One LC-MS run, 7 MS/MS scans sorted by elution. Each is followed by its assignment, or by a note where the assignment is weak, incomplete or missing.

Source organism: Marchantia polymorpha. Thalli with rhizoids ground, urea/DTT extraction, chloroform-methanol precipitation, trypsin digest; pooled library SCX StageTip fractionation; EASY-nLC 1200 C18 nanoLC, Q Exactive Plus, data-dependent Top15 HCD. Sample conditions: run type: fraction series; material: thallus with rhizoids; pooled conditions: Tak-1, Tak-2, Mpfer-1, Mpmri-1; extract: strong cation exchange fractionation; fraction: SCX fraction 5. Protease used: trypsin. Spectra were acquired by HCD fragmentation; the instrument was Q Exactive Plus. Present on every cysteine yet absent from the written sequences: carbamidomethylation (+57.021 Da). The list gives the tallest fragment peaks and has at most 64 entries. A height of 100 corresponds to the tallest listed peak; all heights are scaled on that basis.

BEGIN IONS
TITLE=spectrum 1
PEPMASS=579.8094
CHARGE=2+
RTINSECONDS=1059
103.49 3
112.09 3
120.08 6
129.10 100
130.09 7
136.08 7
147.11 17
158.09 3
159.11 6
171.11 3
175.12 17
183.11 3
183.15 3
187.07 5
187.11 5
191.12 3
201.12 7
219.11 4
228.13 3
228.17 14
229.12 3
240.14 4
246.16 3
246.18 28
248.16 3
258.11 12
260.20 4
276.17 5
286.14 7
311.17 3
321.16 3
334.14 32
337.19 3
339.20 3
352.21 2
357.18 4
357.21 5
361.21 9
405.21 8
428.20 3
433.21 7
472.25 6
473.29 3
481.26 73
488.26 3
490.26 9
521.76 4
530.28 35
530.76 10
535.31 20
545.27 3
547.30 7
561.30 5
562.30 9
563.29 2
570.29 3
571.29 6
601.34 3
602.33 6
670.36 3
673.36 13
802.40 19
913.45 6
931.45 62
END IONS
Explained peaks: 175.12 -> y1 | 246.16 -> y2 | 473.29 -> y4 | 602.33 -> y5 | 673.36 -> y6 | 802.40 -> y7 | 931.45 -> y8 | 530.28 -> y9²⁺ | 228.17 -> b2 | 357.21 -> b3 | 158.09 -> y1-NH3 | 521.76 -> y9-NH3²⁺ | 339.20 -> b3-H2O | 571.29 -> parent-NH3²⁺ | 357.18 -> internal ENI | 112.09 -> R-NH3 immonium
Ranking:
1) VKEEAENIAR (prob. 99%)
Organism: Marchantia polymorpha
Observed mass: 1157.604 Da

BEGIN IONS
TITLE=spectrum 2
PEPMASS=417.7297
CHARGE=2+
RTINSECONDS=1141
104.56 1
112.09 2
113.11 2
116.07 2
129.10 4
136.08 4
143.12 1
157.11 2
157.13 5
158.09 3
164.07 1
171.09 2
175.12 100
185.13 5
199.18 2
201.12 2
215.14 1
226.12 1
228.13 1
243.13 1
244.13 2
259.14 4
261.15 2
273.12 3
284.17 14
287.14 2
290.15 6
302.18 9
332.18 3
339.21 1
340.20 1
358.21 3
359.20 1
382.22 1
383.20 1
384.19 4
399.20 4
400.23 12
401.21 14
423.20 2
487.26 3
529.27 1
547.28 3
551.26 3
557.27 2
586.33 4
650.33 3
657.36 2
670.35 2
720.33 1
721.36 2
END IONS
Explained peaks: 175.12 -> y1 | 423.20 -> y3 | 551.26 -> y4 | 650.33 -> y5 | 721.36 -> y6 | 185.13 -> b2 | 157.11 -> y1-H2O | 158.09 -> y1-NH3 | 359.20 -> y3-CH4SO | 487.26 -> y4-CH4SO | 586.33 -> y5-CH4SO | 657.36 -> y6-CH4SO | 157.13 -> a2 | 228.13 -> internal VQ | 112.09 -> R-NH3 immonium
Ranking:
1) LAVQTM[Oxidation]R (prob. 98%)
Observed mass: 833.445 Da

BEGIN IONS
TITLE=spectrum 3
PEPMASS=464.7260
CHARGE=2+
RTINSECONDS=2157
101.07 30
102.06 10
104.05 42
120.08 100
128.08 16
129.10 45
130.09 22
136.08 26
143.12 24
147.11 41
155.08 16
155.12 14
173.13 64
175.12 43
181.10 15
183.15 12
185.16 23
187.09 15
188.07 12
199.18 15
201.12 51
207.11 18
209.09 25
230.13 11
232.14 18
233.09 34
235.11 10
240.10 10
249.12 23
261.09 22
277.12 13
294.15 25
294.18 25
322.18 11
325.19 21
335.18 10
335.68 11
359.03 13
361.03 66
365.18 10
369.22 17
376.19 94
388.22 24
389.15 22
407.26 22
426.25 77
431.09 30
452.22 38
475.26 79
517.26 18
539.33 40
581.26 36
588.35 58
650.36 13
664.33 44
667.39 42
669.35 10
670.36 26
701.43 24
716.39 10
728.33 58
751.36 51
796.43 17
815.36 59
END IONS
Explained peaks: 147.11 -> y1 | 294.15 -> y2 | 365.18 -> y3 | 452.22 -> y4 | 581.26 -> y5 | 728.33 -> y6 | 815.36 -> y7 | 201.12 -> b2 | 129.10 -> y1-H2O | 130.09 -> y1-NH3 | 277.12 -> y2-NH3 | 388.22 -> y4-CH4SO | 517.26 -> y5-CH4SO | 664.33 -> y6-CH4SO | 751.36 -> y7-CH4SO | 173.13 -> a2 | 102.06 -> E immonium | 104.05 -> M immonium | 120.08 -> F immonium
Ranking:
1) LSFESAM[Oxidation]K (prob. 99%)
Organism: Marchantia polymorpha
Observed mass: 927.437 Da
Probable second peptide in the scan: MEQLGPPR, 2+, precursor 464.24. Ions: 175.12 -> y1 | 261.09 -> b2 | 369.22 -> y3 | 389.15 -> b3 | 426.25 -> y4 | 539.33 -> y5 | 667.39 -> y6 | 796.43 -> y7

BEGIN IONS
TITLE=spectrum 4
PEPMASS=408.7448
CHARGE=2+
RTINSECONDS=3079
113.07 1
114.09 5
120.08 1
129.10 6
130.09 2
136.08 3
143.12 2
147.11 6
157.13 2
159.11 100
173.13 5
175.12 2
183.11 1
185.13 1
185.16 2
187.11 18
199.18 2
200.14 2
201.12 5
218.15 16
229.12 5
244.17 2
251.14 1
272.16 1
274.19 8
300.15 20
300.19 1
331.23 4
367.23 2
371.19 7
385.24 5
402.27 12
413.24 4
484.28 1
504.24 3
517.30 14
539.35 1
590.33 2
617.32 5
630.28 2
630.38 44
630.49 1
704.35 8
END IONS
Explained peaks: 147.11 -> y1 | 218.15 -> y2 | 331.23 -> y3 | 402.27 -> y4 | 517.30 -> y5 | 630.38 -> y6 | 187.11 -> b2 | 300.19 -> b3 | 129.10 -> y1-H2O | 130.09 -> y1-NH3 | 200.14 -> y2-H2O | 201.12 -> y2-NH3 | 385.24 -> y4-NH3 | 159.11 -> a2 | 157.13 -> internal AI-CO | 185.13 -> internal AI | 229.12 -> internal ID | 300.15 -> internal IDA | 371.19 -> internal DAIA | 413.24 -> internal IDAI
Ranking:
1) SVIDAIAK (prob. 99%)
Observed mass: 815.475 Da

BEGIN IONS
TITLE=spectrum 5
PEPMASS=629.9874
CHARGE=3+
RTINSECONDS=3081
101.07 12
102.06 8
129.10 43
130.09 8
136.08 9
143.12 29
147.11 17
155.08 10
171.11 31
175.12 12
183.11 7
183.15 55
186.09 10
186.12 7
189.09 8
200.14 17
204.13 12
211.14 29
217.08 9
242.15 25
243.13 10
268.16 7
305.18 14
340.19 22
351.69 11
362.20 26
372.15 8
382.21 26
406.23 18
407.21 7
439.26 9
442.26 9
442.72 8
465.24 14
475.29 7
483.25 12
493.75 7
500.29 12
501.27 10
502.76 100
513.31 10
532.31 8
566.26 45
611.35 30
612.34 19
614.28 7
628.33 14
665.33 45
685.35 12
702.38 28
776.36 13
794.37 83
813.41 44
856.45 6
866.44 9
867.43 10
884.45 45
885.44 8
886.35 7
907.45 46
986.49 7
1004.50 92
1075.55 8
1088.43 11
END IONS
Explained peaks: 147.11 -> y1 | 204.13 -> y2 | 305.18 -> y3 | 406.23 -> y4 | 566.26 -> y5 | 665.33 -> y6 | 794.37 -> y7 | 907.45 -> y8 | 1004.50 -> y9 | 502.76 -> y9²⁺ | 1075.55 -> y10 | 200.14 -> b2 | 442.26 -> b4 | 513.31 -> b5 | 628.33 -> b6 | 685.35 -> b7 | 813.41 -> b8 | 407.21 -> b8²⁺ | 884.45 -> b9 | 442.72 -> b9²⁺ | 129.10 -> y1-H2O | 130.09 -> y1-NH3 | 186.12 -> y2-H2O | 776.36 -> y7-H2O | 986.49 -> y9-H2O | 493.75 -> y9-H2O²⁺ | 183.11 -> b2-NH3 | 866.44 -> b9-H2O | 867.43 -> b9-NH3 | 856.45 -> a9 | 183.15 -> internal PL-CO | 186.09 -> internal GQ | 211.14 -> internal PL | 243.13 -> internal LE | 340.19 -> internal PLE | 372.15 -> internal ADGQ | 439.26 -> internal PLEV | 101.07 -> Q immonium | 102.06 -> E immonium
Ranking:
1) AKLEADGQAPLEVCTTGK (prob. 99%)
Organism: Marchantia polymorpha
Observed mass: 1886.940 Da

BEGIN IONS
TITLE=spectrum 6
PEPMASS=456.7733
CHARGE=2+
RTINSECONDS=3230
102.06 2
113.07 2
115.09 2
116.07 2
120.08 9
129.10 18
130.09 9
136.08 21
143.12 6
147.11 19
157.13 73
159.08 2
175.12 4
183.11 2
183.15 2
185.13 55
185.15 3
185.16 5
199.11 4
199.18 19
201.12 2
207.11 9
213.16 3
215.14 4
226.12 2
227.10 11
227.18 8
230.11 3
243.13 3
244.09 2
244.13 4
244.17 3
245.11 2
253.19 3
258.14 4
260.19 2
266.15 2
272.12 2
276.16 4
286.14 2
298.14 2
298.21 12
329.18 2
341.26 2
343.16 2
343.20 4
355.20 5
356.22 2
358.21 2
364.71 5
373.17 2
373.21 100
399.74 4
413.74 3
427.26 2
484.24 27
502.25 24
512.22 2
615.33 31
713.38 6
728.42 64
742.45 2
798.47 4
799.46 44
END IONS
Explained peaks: 147.11 -> y1 | 276.16 -> y2 | 373.21 -> y3 | 502.25 -> y4 | 615.33 -> y5 | 728.42 -> y6 | 364.71 -> y6²⁺ | 799.46 -> y7 | 185.13 -> b2 | 298.21 -> b3 | 129.10 -> y1-H2O | 130.09 -> y1-NH3 | 258.14 -> y2-H2O | 355.20 -> y3-H2O | 484.24 -> y4-H2O | 157.13 -> a2 | 199.11 -> internal EP-CO | 199.18 -> internal LI-CO | 215.14 -> internal IE-CO | 227.10 -> internal EP | 227.18 -> internal LI | 243.13 -> internal IE | 356.22 -> internal LIE | 427.26 -> internal ALIE | 102.06 -> E immonium
Ranking:
1) LALIEPEK (prob. 99%)
Observed mass: 911.532 Da

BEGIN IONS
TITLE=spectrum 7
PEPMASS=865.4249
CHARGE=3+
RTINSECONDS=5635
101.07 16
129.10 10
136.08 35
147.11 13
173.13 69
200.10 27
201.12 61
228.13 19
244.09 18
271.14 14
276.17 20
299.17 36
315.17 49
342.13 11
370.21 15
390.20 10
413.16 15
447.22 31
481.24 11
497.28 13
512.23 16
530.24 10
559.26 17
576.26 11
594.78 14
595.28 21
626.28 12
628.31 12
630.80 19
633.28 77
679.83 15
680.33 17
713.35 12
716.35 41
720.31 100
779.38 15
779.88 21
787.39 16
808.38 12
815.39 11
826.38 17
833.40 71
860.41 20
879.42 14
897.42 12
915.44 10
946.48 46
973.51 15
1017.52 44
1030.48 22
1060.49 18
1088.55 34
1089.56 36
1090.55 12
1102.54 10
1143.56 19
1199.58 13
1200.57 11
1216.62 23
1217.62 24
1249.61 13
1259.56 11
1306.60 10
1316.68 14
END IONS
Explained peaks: 276.17 -> y2 | 716.35 -> y6 | 787.39 -> y7 | 915.44 -> y8 | 1030.48 -> y9 | 1143.56 -> y10 | 200.10 -> b2 | 299.17 -> b3 | 101.07 -> a1 | 136.08 -> Y immonium
Ranking:
1) QAVTAMVQQAM[Oxidation]LYIDQAPDLDTR (prob. 45%)
2) QAVTAM[Oxidation]VQQAMLYIDQAPDLDTR (prob. 40%)
The doubt is over which residue is modified.
Observed mass: 2593.253 Da